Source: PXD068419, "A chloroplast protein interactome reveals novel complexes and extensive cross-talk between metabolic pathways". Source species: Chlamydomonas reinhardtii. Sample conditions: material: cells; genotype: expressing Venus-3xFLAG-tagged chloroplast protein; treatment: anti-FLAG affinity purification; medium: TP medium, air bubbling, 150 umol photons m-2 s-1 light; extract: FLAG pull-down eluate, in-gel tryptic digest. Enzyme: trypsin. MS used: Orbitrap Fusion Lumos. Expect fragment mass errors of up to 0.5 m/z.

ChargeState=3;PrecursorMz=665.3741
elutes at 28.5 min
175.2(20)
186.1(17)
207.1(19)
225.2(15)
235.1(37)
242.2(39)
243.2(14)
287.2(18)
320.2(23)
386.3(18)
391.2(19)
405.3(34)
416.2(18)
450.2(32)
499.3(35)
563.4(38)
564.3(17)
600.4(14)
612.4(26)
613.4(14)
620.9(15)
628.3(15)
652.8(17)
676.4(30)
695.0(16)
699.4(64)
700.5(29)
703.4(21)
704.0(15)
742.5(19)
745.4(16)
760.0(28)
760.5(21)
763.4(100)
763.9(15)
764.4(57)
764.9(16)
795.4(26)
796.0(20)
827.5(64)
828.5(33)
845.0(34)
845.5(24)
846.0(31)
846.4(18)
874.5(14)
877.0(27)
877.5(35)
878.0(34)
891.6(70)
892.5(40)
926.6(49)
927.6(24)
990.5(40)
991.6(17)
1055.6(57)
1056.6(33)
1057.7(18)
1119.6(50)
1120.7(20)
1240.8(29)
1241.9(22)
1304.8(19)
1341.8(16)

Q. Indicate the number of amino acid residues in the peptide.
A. The peptide is 17 residues long.

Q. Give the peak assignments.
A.
| m/z | ion |
|---|---|
| 175.2 | y1 |
| 450.2 | y3 |
| 563.4 | y4 |
| 676.4 | y5 |
| 763.4 | y6 |
| 891.6 | y7 |
| 990.5 | y8 |
| 1119.6 | y9 |
| 1304.8 | y11 |
| 652.8 | y11(2+) |
| 703.4 | y12(2+) |
| 760.0 | y13(2+) |
| 795.4 | y14(2+) |
| 877.0 | y15(2+) |
| 242.2 | b2 |
| 405.3 | b3 |
| 745.4 | y6-H2O |
| 874.5 | y7-NH3 |
| 225.2 | b2-NH3 |
| 564.3 | y4 M+1 |
| 892.5 | y7 M+1 |
| 991.6 | y8 M+1 |
| 1120.7 | y9 M+1 |

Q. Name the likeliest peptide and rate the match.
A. LKYALTGKEVQSILM[+15.9949]QR
Confidence: almost certain

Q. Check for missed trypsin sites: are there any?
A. 2 missed, following K2 and K8.